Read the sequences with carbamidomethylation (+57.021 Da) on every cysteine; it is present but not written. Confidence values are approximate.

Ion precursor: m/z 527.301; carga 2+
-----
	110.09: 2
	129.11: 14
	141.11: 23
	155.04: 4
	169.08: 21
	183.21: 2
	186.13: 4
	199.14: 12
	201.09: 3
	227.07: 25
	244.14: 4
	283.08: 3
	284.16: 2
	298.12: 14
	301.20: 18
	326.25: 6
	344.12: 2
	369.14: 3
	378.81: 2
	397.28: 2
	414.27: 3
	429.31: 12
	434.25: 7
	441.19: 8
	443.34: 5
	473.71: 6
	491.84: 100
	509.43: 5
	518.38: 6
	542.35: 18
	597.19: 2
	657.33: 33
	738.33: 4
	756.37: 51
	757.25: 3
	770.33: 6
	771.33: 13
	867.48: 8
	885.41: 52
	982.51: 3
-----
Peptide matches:
  APEVDIKGPK [0.99]
Matched intensity: 83%
Precursor neutral mass: 1052.587 Da
Fragment ions: 244.14 y2 | 301.20 y3 | 429.31 y4 | 542.35 y5 | 657.33 y6 | 756.37 y7 | 378.81 y7++ | 885.41 y8 | 443.34 y8++ | 982.51 y9 | 491.84 y9++ | 169.08 b2 | 298.12 b3 | 397.28 b4 | 129.11 y1-H2O | 227.07 y2-NH3 | 283.08 y3-H2O | 867.48 y8-H2O | 434.25 y8-H2O++ | 141.11 a2 | 369.14 a4 | 518.38 precursor-H2O++ | 757.25 y7 isotope

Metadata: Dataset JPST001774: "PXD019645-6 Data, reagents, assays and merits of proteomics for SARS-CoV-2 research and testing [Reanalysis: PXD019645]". The proteins had been digested by trypsin. Spectra from Orbitrap Fusion Lumos. Expect fragment mass errors of up to 0.5 m/z.